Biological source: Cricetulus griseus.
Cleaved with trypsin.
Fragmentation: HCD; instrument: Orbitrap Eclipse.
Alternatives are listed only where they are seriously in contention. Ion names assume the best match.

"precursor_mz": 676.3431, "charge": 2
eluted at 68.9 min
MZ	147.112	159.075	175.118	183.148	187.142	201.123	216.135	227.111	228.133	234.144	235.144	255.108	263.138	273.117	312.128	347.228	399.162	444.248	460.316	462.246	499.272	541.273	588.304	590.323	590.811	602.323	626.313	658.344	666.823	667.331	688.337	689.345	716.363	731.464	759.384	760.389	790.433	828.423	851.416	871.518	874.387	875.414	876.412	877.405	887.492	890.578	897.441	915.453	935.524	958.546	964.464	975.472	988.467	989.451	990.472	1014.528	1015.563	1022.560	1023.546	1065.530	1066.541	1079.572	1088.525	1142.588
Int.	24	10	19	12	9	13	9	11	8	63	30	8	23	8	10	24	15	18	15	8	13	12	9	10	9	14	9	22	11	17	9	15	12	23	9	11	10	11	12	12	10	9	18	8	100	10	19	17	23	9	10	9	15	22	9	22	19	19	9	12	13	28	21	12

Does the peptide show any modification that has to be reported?
Yes. On the peptide: oxidation on M8.

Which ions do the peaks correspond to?
147.112 = y1 +K, 234.144 = y2 +S, 347.228 = y3 +I, 460.316 = y4 +L, 731.464 = y7 +GTL, 935.524 = y9 +GM(+15.99), 1022.560 = y10 +S, 1079.572 = y11 +G, 590.811 = y12 2+ +T, 273.117 = b4, 216.135 = y2-H2O, 871.518 = y9-CH4SO, 255.108 = b4-H2O, 312.128 = b5-H2O, 399.162 = b6-H2O, 667.331 = prec-H2O 2+

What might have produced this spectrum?
GGGTGSGM(+15.99)GTLLISK, 99%